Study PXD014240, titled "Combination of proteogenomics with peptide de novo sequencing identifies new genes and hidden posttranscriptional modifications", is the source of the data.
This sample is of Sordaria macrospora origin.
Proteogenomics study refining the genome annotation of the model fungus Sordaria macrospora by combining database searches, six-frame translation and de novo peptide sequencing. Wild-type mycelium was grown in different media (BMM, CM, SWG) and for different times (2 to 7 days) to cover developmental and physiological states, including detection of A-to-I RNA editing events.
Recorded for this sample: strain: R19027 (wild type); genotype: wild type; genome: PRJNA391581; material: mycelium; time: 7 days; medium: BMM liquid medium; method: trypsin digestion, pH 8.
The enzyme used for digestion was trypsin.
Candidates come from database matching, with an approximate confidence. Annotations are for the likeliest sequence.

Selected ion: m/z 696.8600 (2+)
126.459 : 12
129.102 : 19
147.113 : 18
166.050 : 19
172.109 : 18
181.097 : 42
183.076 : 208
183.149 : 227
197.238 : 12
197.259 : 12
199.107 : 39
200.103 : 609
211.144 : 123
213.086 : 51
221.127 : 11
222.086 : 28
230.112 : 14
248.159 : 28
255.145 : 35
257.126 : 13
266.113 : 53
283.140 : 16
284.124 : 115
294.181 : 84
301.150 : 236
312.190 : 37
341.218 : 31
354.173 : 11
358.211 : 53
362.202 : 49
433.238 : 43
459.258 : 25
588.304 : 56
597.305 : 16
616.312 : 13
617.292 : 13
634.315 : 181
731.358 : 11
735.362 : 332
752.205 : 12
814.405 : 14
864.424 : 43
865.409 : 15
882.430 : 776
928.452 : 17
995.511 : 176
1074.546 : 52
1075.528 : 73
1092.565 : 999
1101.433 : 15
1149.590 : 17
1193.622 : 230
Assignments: y1-H2O 129.102 | y1 147.113 | a2 172.109 | TP-H2O internal 181.097 | b2-NH3 183.076 | PI-CO internal 183.149 | TP internal 199.107 | b2 200.103 | PI internal 211.144 | QT internal 230.112 | y2 248.159 | b3-H2O 283.140 | b3-NH3 284.124 | TPI-H2O internal 294.181 | b3 301.150 | TPI internal 312.190 | PIF internal 358.211 | y3 362.202 | y4 433.238 | TPIF internal 459.258 | y11-H2O++ 588.304 | y11++ 597.305 | y6-NH3 617.292 | y6 634.315 | y7 735.362 | y8-H2O 864.424 | y8-NH3 865.409 | y8 882.430 | y9 995.511 | y10-H2O 1074.546 | y10-NH3 1075.528 | y10 1092.565 | y11 1193.622
Candidate peptides:
1) AQTPIFTSNANTK, 0.99
PTMs: none; Molecular formula: C60H97N17O21; Backbone bonds with an ion: 10 of 12; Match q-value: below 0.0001; Precursor neutral mass: 1391.705 Da